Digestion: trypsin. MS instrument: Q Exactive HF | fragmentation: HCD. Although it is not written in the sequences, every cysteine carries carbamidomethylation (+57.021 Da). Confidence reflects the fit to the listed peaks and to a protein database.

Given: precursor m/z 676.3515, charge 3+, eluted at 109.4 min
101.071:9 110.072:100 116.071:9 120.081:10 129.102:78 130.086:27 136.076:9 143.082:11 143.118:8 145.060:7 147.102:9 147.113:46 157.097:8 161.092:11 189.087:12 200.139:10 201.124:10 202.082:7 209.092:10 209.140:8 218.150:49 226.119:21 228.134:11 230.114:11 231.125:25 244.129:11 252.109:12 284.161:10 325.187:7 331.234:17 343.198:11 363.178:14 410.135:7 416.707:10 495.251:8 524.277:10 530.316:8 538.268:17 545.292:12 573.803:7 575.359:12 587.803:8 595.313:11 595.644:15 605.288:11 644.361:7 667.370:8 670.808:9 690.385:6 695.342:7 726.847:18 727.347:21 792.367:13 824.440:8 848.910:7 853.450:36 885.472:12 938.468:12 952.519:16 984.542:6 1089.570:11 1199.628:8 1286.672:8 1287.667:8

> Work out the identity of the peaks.
147.11 (y1); 218.15 (y2); 331.23 (y3); 575.36 (y5); 690.39 (y6); 853.45 (y7); 952.52 (y8); 1089.57 (y9); 545.29 (y9 2+); 595.31 (y15 3+); 244.13 (b2); 938.47 (b8); 538.27 (b9 2+); 587.80 (b10 2+); 726.85 (b12 2+); 792.37 (b13 2+); 848.91 (b14 2+); 129.10 (y1-H2O); 130.09 (y1-NH3); 200.14 (y2-H2O); 201.12 (y2-NH3); 1199.63 (y10-H2O); 226.12 (b2-H2O); 363.18 (b3-H2O); 252.11 (int HN); 325.19 (int TLQ-H2O); 343.20 (int TLQ); 410.14 (int YDM); 101.07 (immonium Q); 110.07 (immonium H); 136.08 (immonium Y); 595.64 (y15 3+ 13C); 727.35 (b12 2+ 13C)

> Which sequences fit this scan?
DKHNTTLQHVYDMLLAK (secure)